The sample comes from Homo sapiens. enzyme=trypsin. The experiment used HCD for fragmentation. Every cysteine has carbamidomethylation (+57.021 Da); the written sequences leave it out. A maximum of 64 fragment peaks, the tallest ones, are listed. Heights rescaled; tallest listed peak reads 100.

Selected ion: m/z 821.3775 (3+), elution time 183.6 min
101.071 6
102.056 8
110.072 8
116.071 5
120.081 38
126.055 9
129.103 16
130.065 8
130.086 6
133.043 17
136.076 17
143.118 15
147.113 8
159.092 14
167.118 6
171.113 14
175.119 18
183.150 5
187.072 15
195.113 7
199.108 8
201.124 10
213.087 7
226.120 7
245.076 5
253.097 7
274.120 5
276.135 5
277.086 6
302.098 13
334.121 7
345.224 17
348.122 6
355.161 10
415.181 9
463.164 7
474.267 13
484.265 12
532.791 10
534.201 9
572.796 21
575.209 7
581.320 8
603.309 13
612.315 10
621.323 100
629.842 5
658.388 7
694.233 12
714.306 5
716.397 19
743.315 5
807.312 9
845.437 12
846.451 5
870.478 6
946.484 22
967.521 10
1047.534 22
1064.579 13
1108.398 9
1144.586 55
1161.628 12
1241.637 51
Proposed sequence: WM[Oxidation]EACLGEDLPPTTELEEGLR
Est. probability: 0.99
Could also be: n/a
PTMs: oxidation on M2; Elemental formula: C105H164N26O38S2; Theoretical neutral mass: 2461.1141 Da; Precursor mass error: -1.4 ppm; Bond coverage: 16 of 20; Species: Homo sapiens; Measured neutral mass: 2461.111 Da
Assignments: {"imm. E": 102.06, "imm. C(cam)": 133.04, "internal LG-CO": 143.12, "imm. W": 159.09, "internal PP-CO": 167.12, "internal LG": 171.11, "y1": 175.12, "internal GE": 187.07, "internal PP": 195.11, "internal PT": 199.11, "internal ED": 245.08, "internal CL": 274.12, "internal M[Oxidation]E": 277.09, "internal GED": 302.10, "b2": 334.12, "y3": 345.22, "internal M[Oxidation]EA": 348.12, "internal LGED": 415.18, "b3": 463.16, "y4": 474.27, "b4": 534.20, "y10²⁺": 572.80, "y5": 603.31, "y11-H2O²⁺": 612.32, "y11²⁺": 621.32, "b5": 694.23, "y6": 716.40, "b6-CH4SO": 743.32, "b6": 807.31, "y7": 845.44, "y8": 946.48, "y9": 1047.53, "b9": 1108.40, "y10": 1144.59, "y11": 1241.64}